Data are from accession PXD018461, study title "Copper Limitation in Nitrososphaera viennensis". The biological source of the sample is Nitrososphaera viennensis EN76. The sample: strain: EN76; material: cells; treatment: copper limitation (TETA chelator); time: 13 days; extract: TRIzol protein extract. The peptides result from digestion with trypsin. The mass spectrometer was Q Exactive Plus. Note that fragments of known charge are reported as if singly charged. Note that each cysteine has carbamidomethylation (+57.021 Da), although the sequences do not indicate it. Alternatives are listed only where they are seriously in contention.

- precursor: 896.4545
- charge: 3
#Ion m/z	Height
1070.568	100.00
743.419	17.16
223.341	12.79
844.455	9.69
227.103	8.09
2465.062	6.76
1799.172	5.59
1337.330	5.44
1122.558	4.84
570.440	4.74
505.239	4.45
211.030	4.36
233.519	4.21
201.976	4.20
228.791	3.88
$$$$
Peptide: VGNELNFYVTGFYIPETPLNPFR
Match confidence: 0.60
Close rivals: none in contention
Neutral mass: 2686.342 Da
Peak assignments: y6 = 743.42 | y7 = 844.46 | y9 = 1070.57 | internal PE = 227.10